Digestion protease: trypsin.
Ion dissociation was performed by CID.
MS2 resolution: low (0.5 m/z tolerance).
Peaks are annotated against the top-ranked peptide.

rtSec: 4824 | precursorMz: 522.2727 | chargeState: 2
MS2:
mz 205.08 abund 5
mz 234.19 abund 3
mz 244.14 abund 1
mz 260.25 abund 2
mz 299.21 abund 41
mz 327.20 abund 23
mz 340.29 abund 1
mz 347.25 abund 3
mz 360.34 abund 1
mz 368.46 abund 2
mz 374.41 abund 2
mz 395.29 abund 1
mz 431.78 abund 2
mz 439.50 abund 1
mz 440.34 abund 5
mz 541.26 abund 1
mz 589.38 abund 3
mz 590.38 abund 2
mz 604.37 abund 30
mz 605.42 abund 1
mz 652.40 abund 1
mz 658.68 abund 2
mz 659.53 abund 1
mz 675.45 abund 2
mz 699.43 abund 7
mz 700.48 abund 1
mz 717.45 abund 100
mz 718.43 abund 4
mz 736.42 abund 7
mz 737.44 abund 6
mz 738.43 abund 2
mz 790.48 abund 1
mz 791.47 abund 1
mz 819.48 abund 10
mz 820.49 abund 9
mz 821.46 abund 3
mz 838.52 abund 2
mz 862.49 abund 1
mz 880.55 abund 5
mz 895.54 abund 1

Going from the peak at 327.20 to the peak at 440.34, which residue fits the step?
Here the gap is 113.14, a match for leucine or isoleucine (L/I) with its residue mass of 113.08.

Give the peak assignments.
260.25 = y2 +LK, 604.37 = y5 +TEN, 717.45 = y6 +L, 327.20 = b2 +YY, 440.34 = b3 +L, 699.43 = y6-H2O, 299.21 = a2, 605.42 = y5+i, 718.43 = y6+i

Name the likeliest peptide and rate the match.
YYLTENLK (0.99)